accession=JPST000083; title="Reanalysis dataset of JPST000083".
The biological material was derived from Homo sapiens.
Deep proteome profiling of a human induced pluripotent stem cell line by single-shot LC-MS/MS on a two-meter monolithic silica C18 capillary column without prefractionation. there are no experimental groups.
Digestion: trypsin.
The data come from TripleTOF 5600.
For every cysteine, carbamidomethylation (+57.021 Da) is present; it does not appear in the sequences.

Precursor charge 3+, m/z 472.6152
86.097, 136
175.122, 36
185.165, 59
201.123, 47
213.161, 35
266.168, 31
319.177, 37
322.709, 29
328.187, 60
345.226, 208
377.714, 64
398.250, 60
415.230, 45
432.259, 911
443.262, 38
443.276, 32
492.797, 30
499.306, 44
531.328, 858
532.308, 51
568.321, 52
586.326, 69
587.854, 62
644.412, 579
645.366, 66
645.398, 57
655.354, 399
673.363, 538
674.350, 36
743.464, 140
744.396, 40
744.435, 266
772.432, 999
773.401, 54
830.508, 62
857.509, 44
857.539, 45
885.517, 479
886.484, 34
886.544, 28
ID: RLQTSSVLVSGLR
Confidence in the match: 99%
Lower-ranked matches: none close
Mass error: -1.3 ppm
Bonds covered: 9 of 12
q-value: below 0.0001
Source protein: Ubiquitin-like modifier-activating enzyme 1 (UBA1, P22314)
Protein positions: 69-81
Organism: Homo sapiens
Measured neutral mass: 1414.824 Da
Order not fixed by the main ion series: R1-Q3, G11-L12
Peak labels:
86.097: immonium L/I
175.122: y1
185.165: int(VL-CO)
213.161: int(VL)
266.168: y5^2+
322.709: y6^2+
345.226: y3
377.714: b7-H2O^2+
398.250: b3
415.230: y4-NH3
432.259: y4
443.262: b8^2+
492.797: b9^2+
499.306: b4
531.328: y5
568.321: b5-H2O
586.326: b5
644.412: y6
645.366: a6
655.354: b6-H2O
673.363: b6
744.435: a7
772.432: b7
830.508: y8
885.517: b8